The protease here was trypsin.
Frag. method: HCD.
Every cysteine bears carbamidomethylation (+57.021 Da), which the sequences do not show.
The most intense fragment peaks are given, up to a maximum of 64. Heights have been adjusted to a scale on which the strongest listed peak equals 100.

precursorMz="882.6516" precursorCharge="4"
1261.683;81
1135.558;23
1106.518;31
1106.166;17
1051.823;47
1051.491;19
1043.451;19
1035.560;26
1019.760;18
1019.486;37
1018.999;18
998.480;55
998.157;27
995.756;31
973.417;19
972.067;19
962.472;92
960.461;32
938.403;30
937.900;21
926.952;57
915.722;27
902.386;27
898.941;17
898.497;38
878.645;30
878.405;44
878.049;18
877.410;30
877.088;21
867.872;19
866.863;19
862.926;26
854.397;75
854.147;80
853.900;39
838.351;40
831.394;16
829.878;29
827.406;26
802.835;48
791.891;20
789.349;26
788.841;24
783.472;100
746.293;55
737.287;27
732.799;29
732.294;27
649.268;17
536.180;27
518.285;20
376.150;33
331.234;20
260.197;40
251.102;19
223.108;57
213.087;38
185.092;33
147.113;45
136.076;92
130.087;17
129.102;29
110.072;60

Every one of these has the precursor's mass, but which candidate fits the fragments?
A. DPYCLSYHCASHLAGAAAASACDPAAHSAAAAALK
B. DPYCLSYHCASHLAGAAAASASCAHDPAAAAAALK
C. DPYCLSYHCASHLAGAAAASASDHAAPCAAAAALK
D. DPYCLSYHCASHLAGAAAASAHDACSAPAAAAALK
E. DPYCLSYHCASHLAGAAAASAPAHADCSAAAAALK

Pick B, DPYCLSYHCASHLAGAAAASASCAHDPAAAAAALK.

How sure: confident
Explained peaks: y1 = 147.113; y2 = 260.197; y3 = 331.234; y9 = 783.472; y10 = 898.497; y11 = 1035.560; y11++ = 518.285; y17++ = 791.891; y18++ = 827.406; y19++ = 862.926; y21++ = 926.952; y22++ = 962.472; y23++ = 1018.999; y27+++ = 831.394; y28+++ = 877.088; y30+++ = 960.461; y31+++ = 998.157; y32+++ = 1051.491; y34++++ = 853.900; b2 = 213.087; b3 = 376.150; b4 = 536.180; b5 = 649.268; b12++ = 746.293; b13++ = 802.835; b14++ = 838.351; b15++ = 866.863; b16++ = 902.386; b17++ = 937.900; b18++ = 973.417; b26+++ = 915.722; y1-H2O = 129.102; y1-NH3 = 130.087; y19-NH3++ = 854.397; b12-H2O++ = 737.287; b20-H2O++ = 1043.451; a2 = 185.092; precursor-NH3++++ = 878.405; internal SY-CO = 223.108; internal SY = 251.102; Imm-H = 110.072; Imm-Y = 136.076; y34++++ isotope = 854.147; b17++ isotope = 938.403; y32+++ isotope = 1051.823